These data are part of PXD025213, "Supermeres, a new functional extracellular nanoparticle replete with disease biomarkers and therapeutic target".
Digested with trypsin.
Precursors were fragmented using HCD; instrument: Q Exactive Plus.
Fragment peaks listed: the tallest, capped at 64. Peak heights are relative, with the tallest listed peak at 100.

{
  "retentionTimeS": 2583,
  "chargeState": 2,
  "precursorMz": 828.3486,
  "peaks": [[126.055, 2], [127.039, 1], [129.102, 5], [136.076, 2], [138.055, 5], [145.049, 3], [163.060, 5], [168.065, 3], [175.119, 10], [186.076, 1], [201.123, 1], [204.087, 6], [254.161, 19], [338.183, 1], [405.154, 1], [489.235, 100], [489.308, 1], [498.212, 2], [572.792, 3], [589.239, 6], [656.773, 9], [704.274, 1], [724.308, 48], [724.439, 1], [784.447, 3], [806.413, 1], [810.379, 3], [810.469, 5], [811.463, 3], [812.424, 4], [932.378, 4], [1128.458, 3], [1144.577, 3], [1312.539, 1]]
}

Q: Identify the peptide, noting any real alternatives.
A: LDDPSC[Trioxidation]PRPEC[Carbamidomethyl]YR (confidence 90%)

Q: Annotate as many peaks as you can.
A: 175.119 y1+ +R, 338.183 y2+ +Y, 498.212 y3+ +C[Carbamidomethyl], 724.308 y5+ +PE, 489.235 y7++ +PR, 1128.458 y8+ +C[Trioxidation], 1312.539 y10+ +PS, 656.773 y10++, 932.378 b8+, 201.123 a2+, 254.161 PR internal, 405.154 C[Trioxidation]PR internal, 589.239 PSC[Trioxidation]PR internal, 136.076 imm. Y

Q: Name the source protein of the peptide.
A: Eukaryotic translation initiation factor 2 subunit 3B (EIF2S3B, Q2VIR3), residues 91 to 103; number of other genes with the same peptide: 1.